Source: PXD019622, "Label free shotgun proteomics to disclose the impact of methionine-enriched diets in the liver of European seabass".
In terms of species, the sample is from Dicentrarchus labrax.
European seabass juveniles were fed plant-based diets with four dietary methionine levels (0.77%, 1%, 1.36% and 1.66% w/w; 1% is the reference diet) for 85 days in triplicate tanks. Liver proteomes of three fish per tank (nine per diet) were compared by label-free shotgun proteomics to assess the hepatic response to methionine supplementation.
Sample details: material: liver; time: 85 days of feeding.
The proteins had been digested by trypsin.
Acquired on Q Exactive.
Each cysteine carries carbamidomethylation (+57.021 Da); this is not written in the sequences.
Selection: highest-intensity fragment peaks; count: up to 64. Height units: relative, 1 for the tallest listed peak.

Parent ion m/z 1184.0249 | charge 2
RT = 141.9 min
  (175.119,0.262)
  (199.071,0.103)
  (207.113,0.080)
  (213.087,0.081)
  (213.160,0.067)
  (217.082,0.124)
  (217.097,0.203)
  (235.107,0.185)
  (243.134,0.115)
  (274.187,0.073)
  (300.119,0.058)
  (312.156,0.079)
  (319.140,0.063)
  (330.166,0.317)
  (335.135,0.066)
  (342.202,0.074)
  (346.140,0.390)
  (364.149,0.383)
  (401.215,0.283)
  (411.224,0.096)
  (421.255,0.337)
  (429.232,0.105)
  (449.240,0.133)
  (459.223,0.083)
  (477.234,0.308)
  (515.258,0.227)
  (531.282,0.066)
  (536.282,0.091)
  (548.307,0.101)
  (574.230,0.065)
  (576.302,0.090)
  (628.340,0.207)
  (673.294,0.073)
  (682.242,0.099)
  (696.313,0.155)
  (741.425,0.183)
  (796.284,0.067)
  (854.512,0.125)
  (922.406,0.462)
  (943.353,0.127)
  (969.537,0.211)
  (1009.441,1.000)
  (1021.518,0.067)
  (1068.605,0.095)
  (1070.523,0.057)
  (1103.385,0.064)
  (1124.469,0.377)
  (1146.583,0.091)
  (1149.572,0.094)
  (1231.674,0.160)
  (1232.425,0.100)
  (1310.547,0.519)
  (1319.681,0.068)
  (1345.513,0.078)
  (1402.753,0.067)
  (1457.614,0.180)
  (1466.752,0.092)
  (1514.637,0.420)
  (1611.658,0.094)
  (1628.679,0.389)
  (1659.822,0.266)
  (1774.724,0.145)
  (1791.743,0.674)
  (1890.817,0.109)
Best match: FSELVYNGFWDSPECDFVR
Confidence in the match: 99%
Could also be: none close
Modified residues: only the fixed ones
Precursor mass error: +1.6 ppm
Share of listed intensity explained: 72%
Bonds covered: 16 of 18
Measured neutral mass: 2366.035 Da
Residues whose order the peaks leave open: F1-S2, P13-E14
Fragment assignments:
mz,ion
1009.44,y8
1791.74,y14
1310.55,y10
922.41,y7
1514.64,y12
346.14,b3-H2O
1628.68,y13
364.15,b3
1124.47,y9
421.26,y3
330.17,int(SEL)
477.23,b4
175.12,y1
217.10,b2-H2O
235.11,b2
1457.61,y11
696.31,y5
1774.72,y14-NH3
449.24,a4
217.08,int(SE)
243.13,int(EL)
1890.82,y15
429.23,int(SELV)
199.07,int(SE-H2O)
548.31,a5
1611.66,y13-NH3
536.28,y4
576.30,b5
459.22,b4-H2O
207.11,a2
312.16,int(SEL-H2O)
342.20,int(ELV)
274.19,y2
213.16,int(LV)
335.14,int(YNG)
319.14,int(NGF)
300.12,int(DSP)